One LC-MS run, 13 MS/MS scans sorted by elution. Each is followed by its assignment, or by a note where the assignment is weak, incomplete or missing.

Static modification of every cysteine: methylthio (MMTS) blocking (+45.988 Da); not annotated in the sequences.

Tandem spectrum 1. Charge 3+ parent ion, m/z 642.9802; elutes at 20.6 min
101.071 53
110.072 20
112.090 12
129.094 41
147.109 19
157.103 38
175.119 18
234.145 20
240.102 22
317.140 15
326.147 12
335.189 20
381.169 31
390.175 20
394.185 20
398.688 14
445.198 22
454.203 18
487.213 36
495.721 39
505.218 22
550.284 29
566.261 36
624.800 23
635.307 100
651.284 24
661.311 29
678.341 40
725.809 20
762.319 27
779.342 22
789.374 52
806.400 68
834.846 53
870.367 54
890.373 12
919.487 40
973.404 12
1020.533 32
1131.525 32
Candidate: QQHQEQQTLQQNTTSK, high
Share of listed intensity explained: 59%
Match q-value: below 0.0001
Protein's organism: Gallus gallus
Stretches of unproven order: Q1-H3, Q4-E5, N12-T13, S15-K16
Marked peaks: 101.071 -> a(1) | 110.072 -> imm. H | 234.145 -> y(2) | 317.140 -> b(5)-H2O²⁺ | 326.147 -> b(5)²⁺ | 335.189 -> y(3) | 381.169 -> b(6)-H2O²⁺ | 390.175 -> b(6)²⁺ | 394.185 -> b(3) | 445.198 -> b(7)-H2O²⁺ | 454.203 -> b(7)²⁺ | 487.213 -> internal EQQT | 495.721 -> b(8)-H2O²⁺ | 505.218 -> b(4)-NH3 | 550.284 -> y(5) | 651.284 -> b(5) | 661.311 -> y(6)-NH3 | 678.341 -> y(6) | 762.319 -> b(6)-NH3 | 779.342 -> b(6) | 789.374 -> y(7)-NH3 | 806.400 -> y(7) | 890.373 -> b(7)-NH3 | 919.487 -> y(8) | 1020.533 -> y(9)

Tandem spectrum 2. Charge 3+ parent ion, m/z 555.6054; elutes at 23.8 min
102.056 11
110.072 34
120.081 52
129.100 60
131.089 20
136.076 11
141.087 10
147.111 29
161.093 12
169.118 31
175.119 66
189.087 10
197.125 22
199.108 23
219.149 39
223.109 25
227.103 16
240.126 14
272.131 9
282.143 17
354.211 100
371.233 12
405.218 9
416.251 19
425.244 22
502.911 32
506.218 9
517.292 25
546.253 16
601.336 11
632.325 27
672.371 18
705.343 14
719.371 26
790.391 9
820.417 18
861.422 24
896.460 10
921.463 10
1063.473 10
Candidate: ASPEQNAASHAGQPTAK, fairly high
Share of listed intensity explained: 17%
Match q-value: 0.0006
Stretches of unproven order: A1-P3, E4-A8, G12-Q13, P14-A16
Marked peaks: 102.056 -> imm. E | 110.072 -> imm. H | 147.111 -> y(1) | 405.218 -> y(8)²⁺ | 416.251 -> y(4) | 601.336 -> y(6) | 672.371 -> y(7) | 705.343 -> y(14)²⁺ | 896.460 -> y(9)

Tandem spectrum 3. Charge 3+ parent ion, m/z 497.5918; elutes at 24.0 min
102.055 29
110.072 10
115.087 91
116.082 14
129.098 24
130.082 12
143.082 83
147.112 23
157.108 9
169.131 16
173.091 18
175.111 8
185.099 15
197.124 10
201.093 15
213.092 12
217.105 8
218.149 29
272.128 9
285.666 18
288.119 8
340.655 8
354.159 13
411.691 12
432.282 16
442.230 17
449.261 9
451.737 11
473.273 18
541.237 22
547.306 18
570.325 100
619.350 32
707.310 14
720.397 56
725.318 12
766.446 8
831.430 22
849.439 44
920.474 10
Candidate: STSHQPSPVPPTQK, fairly high
Share of listed intensity explained: 28%
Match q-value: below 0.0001
Protein's organism: Gallus gallus
Stretches of unproven order: S1-Q5, P6-S7, P11-Q13
Marked peaks: 110.072 -> imm. H | 147.112 -> y(1) | 285.666 -> y(5)²⁺ | 354.159 -> b(7)-H2O²⁺ | 411.691 -> b(8)²⁺ | 473.273 -> y(4) | 541.237 -> b(5) | 570.325 -> y(5) | 707.310 -> b(7)-H2O | 725.318 -> b(7) | 766.446 -> y(7)

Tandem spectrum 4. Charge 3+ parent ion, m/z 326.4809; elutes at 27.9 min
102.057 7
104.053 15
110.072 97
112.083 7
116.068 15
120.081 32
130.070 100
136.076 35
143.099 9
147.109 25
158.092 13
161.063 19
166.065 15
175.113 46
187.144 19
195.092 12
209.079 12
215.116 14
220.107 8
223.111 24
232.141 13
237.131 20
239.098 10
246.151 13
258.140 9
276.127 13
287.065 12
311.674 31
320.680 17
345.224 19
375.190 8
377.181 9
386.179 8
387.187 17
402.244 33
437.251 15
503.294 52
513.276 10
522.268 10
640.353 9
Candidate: TSCHTGLGR, high
Share of listed intensity explained: 35%
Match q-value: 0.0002
Stretches of unproven order: T1-C3, G8-R9
Marked peaks: 110.072 -> imm. H | 158.092 -> y(1)-NH3 | 215.116 -> y(2)-NH3 | 232.141 -> y(2) | 311.674 -> y(6)-H2O²⁺ | 320.680 -> y(6)²⁺ | 345.224 -> y(3) | 402.244 -> y(4) | 503.294 -> y(5) | 640.353 -> y(6)

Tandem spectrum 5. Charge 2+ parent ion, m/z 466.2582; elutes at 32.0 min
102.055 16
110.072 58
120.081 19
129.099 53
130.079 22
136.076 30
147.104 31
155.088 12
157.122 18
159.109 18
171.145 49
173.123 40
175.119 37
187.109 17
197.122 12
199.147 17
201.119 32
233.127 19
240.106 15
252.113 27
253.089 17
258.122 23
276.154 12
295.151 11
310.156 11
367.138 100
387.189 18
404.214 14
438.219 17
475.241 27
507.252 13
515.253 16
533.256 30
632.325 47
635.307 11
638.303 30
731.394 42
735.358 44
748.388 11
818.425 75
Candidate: ISVVEQEK, high
Share of listed intensity explained: 23%
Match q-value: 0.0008
Protein's organism: Gallus gallus
Stretches of unproven order: E7-K8
Marked peaks: 102.055 -> imm. E | 276.154 -> y(2) | 387.189 -> y(3)-NH3 | 404.214 -> y(3) | 533.256 -> y(4) | 632.325 -> y(5) | 731.394 -> y(6) | 818.425 -> y(7)

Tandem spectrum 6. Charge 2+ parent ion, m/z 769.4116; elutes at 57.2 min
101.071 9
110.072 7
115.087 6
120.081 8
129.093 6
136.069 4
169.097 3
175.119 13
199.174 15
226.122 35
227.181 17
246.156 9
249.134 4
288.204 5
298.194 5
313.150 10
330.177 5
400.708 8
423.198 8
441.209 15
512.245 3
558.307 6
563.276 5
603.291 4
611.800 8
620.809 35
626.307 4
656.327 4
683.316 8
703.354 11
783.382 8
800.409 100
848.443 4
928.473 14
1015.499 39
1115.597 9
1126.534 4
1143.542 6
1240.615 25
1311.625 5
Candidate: LLAPQSQPPMATQR, high
Share of listed intensity explained: 63%
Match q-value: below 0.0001
Protein's organism: Gallus gallus
Stretches of unproven order: P4-Q5, P9-Q13
Marked peaks: 101.071 -> imm. Q | 169.097 -> internal AP | 175.119 -> y(1) | 313.150 -> internal PQS | 400.708 -> y(7)²⁺ | 441.209 -> internal PQSQ | 563.276 -> y(10)-H2O²⁺ | 611.800 -> y(11)-H2O²⁺ | 620.809 -> y(11)²⁺ | 656.327 -> y(12)²⁺ | 703.354 -> y(6) | 783.382 -> y(7)-NH3 | 800.409 -> y(7) | 928.473 -> y(8) | 1015.499 -> y(9) | 1126.534 -> y(10)-NH3 | 1240.615 -> y(11)

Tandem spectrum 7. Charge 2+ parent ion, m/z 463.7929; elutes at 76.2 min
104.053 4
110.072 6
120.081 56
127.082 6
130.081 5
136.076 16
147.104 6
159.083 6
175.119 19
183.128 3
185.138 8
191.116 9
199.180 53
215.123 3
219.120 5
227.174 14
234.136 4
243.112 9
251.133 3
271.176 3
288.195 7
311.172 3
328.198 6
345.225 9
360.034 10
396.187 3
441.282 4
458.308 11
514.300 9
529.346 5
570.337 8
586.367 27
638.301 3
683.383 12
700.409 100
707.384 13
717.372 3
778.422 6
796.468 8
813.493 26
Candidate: ILNGALGIR, high
Share of listed intensity explained: 58%
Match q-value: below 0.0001
Stretches of unproven order: G7-I8
Marked peaks: 175.119 -> y(1) | 199.180 -> a(2) | 227.174 -> b(2) | 271.176 -> y(2)-NH3 | 328.198 -> y(3)-NH3 | 345.225 -> y(3) | 441.282 -> y(4)-NH3 | 458.308 -> y(4) | 529.346 -> y(5) | 586.367 -> y(6) | 683.383 -> y(7)-NH3 | 700.409 -> y(7) | 796.468 -> y(8)-NH3 | 813.493 -> y(8)

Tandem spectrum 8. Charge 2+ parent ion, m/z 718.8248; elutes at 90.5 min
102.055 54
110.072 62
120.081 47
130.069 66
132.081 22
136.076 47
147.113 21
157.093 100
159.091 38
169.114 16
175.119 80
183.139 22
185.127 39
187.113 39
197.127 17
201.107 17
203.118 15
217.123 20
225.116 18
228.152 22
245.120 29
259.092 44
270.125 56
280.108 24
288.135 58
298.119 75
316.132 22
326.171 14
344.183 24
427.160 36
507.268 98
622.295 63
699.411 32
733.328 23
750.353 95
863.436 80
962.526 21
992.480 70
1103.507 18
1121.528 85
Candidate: EWEELQDGFQR, high
Share of listed intensity explained: 57%
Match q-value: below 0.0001
Protein's organism: Gallus gallus
Stretches of unproven order: E1-W2, G8-Q10
Marked peaks: 102.055 -> a(1) | 120.081 -> imm. F | 159.091 -> imm. W | 175.119 -> y(1) | 259.092 -> internal EE | 288.135 -> a(2) | 298.119 -> b(2)-H2O | 316.132 -> b(2) | 427.160 -> b(3)-H2O | 507.268 -> y(4) | 622.295 -> y(5) | 733.328 -> y(6)-NH3 | 750.353 -> y(6) | 863.436 -> y(7) | 992.480 -> y(8) | 1103.507 -> y(9)-H2O | 1121.528 -> y(9)

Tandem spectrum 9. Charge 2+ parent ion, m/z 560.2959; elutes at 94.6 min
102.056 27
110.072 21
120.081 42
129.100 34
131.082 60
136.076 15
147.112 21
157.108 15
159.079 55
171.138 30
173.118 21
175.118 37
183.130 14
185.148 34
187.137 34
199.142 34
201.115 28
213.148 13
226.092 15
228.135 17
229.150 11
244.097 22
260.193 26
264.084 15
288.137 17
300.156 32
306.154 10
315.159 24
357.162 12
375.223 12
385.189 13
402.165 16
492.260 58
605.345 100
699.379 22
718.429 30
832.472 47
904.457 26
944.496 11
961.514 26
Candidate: SAENILSVMR, high
Share of listed intensity explained: 40%
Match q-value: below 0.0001
Protein's organism: Gallus gallus
Stretches of unproven order: S1-A2, S7-M9
Marked peaks: 102.056 -> imm. E | 131.082 -> a(2) | 157.108 -> y(1)-H2O | 175.118 -> y(1) | 228.135 -> internal NI | 402.165 -> b(4) | 492.260 -> y(4) | 605.345 -> y(5) | 718.429 -> y(6) | 832.472 -> y(7) | 944.496 -> y(8)-NH3 | 961.514 -> y(8)

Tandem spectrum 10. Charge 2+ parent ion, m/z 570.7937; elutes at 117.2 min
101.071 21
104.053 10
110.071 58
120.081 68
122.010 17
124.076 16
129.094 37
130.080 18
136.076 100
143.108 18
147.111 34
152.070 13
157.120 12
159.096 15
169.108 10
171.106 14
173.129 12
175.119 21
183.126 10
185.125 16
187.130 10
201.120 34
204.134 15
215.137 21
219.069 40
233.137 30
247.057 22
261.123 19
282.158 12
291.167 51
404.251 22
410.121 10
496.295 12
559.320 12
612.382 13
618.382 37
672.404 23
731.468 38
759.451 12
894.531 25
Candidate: CPYLTLISGK, high
Share of listed intensity explained: 39%
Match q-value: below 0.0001
Stretches of unproven order: T5-L6
Marked peaks: 122.010 -> a(1) | 136.076 -> imm. Y | 147.111 -> y(1) | 204.134 -> y(2) | 247.057 -> b(2) | 291.167 -> y(3) | 404.251 -> y(4) | 410.121 -> b(3) | 496.295 -> y(9)²⁺ | 618.382 -> y(6) | 731.468 -> y(7) | 894.531 -> y(8)

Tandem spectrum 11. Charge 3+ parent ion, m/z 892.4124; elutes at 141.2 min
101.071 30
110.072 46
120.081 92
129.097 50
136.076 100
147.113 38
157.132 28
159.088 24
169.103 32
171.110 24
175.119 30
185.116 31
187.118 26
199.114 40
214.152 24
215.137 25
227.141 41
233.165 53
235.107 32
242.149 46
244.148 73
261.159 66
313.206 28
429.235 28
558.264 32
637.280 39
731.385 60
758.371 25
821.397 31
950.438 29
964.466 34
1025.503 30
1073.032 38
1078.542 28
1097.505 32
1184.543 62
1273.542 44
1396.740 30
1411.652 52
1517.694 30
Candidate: ATFHTPFSQLGQSPEGCSSYLFPK, low
Marked peaks: 101.071 -> imm. Q | 110.072 -> imm. H | 120.081 -> imm. F | 136.076 -> imm. Y | 147.113 -> y(1) | 227.141 -> y(2)-NH3 | 244.148 -> y(4)-NH3²⁺ | 558.264 -> b(5) | 637.280 -> y(11)²⁺ | 1273.542 -> y(11)

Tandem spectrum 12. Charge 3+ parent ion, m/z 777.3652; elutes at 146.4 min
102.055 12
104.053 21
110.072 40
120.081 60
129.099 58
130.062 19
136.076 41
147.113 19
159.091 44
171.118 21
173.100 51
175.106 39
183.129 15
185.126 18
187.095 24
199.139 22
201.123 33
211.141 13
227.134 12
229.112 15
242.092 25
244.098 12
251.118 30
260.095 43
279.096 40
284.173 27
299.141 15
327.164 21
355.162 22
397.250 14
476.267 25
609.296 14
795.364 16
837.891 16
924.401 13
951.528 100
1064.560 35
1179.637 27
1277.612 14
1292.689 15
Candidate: GDSLASWDGCLDLPEQSIIHK, fairly high
Share of listed intensity explained: 29%
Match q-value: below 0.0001
Protein's organism: Gallus gallus
Stretches of unproven order: G1-L11, D12-L13, P14-I19
Marked peaks: 102.055 -> imm. E | 110.072 -> imm. H | 147.113 -> y(1) | 159.091 -> imm. W | 284.173 -> y(2) | 355.162 -> b(4)-H2O | 476.267 -> y(8)²⁺ | 951.528 -> y(8) | 1179.637 -> y(10)

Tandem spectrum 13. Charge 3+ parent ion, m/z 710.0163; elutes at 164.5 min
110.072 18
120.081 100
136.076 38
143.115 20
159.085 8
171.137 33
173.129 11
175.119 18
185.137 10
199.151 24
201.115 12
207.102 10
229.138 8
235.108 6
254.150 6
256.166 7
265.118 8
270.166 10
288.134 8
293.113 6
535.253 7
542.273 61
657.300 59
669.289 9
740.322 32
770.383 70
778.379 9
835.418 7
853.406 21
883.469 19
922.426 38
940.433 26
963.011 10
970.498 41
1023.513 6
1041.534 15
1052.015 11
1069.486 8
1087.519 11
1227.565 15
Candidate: LSSHDEALSFASLIDGYFR, high
Share of listed intensity explained: 73%
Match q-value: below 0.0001
Protein's organism: Gallus gallus
Stretches of unproven order: L1-E6, G16-F18
Marked peaks: 110.072 -> imm. H | 120.081 -> imm. F | 136.076 -> imm. Y | 173.129 -> a(2) | 175.119 -> y(1) | 235.108 -> internal SF | 535.253 -> b(10)-H2O²⁺ | 542.273 -> y(4) | 657.300 -> y(5) | 669.289 -> b(6) | 740.322 -> b(7) | 770.383 -> y(6) | 853.406 -> b(8) | 883.469 -> y(7) | 922.426 -> b(9)-H2O | 940.433 -> b(9) | 970.498 -> y(8) | 1041.534 -> y(9) | 1069.486 -> b(10)-H2O | 1227.565 -> b(12)-H2O

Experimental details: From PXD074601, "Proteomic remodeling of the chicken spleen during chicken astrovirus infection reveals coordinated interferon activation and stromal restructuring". The origin of the sample is Gallus gallus. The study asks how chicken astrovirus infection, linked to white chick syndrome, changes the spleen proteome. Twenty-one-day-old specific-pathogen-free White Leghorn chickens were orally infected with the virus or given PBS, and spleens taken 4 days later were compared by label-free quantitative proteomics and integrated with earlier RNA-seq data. Sample details: strain: specific-pathogen-free White Leghorn; material: spleen; time: 4 days post-infection. Digestion enzyme: trypsin. MS/MS acquired on Q Exactive.